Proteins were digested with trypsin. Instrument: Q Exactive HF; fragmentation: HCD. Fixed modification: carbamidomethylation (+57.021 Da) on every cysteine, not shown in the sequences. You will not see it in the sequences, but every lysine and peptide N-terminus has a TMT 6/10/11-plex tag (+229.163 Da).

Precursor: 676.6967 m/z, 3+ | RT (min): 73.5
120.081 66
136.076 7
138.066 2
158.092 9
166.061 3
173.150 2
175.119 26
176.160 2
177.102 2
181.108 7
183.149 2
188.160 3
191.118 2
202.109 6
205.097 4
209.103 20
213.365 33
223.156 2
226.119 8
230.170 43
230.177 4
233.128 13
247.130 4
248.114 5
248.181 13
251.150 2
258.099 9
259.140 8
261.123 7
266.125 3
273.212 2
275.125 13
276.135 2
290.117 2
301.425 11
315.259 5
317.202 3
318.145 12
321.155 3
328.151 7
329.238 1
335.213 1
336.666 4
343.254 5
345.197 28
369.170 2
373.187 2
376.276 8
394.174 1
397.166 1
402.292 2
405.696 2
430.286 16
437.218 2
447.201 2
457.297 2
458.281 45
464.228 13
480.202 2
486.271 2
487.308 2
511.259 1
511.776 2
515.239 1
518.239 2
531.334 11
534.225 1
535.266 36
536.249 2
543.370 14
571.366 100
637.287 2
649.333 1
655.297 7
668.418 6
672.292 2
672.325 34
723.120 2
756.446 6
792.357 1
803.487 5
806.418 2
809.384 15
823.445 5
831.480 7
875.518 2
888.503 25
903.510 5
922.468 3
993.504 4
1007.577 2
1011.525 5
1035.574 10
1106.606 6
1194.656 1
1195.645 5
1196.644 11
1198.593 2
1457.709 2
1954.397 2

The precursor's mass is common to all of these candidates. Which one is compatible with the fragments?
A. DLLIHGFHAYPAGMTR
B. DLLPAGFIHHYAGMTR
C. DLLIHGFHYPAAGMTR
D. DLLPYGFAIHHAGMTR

(D)
Matched b and y ion counts: 7 for A, 8 for B, 7 for C and 17 for D.

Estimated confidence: 99%
Peaks accounted for: 120.081: immonium F, 136.076: immonium Y, 158.092: y1-NH3, 175.119: y1, 177.102: int GF-CO, 181.108: int HA-CO, 205.097: int GF, 209.103: int HA, 223.156: int IH-CO, 230.170: intact tag, 233.128: int PY-CO, 247.130: int HH-CO, 251.150: int IH, 259.140: y2-NH3, 261.123: int PY, 266.125: int HAG, 275.125: int HH, 276.135: int GFA, 290.117: int GMT, 317.202: a1, 318.145: int PYG, 328.151: y6-NH3++, 336.666: y6++, 345.197: b1, 397.166: int HAGM, 430.286: a2, 447.201: y4-NH3, 458.281: b2, 464.228: y4, 518.239: y5-NH3, 535.266: y5, 536.249: int PYGFA, 543.370: a3, 571.366: b3, 649.333: int PYGFAI, 655.297: y6-NH3, 668.418: b4, 672.325: y6, 792.357: y7-NH3, 803.487: a5, 809.384: y7, 831.480: b5, 888.503: b6, 922.468: y8, 993.504: y9, 1007.577: a7, 1035.574: b7, 1106.606: b8, 1457.709: y13